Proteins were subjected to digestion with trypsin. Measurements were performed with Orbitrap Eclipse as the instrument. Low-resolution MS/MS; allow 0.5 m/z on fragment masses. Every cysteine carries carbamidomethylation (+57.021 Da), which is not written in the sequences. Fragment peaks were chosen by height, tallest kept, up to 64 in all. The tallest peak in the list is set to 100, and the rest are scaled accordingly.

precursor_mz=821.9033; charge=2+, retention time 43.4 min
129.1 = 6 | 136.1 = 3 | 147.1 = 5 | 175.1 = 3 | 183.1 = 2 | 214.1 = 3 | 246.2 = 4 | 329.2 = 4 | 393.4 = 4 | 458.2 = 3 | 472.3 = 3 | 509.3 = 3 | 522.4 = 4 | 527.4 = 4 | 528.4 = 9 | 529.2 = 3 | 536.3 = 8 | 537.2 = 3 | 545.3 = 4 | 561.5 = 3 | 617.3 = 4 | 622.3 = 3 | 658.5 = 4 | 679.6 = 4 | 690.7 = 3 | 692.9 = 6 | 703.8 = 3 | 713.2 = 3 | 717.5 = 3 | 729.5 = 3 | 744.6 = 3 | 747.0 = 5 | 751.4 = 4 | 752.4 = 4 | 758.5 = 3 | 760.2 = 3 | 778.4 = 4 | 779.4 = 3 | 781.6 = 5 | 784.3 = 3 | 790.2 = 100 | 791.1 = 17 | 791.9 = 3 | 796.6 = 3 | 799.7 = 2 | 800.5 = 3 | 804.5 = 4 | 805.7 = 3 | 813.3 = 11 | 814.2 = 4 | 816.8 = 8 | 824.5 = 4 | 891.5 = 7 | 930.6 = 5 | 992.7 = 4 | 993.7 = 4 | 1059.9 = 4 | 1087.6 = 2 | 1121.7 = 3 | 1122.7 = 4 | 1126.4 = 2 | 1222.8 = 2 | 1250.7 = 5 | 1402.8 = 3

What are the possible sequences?
YRTDLELTEEM(+15.99)VK
ID confidence: 99%

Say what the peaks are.
y1	147.1
y2	246.2
y4	522.4
b4	536.3
b4 isotope	537.2
y6	752.4
b6	778.4
prec-H2O^2+	813.3
b7	891.5
b8	992.7
b9	1121.7
b10	1250.7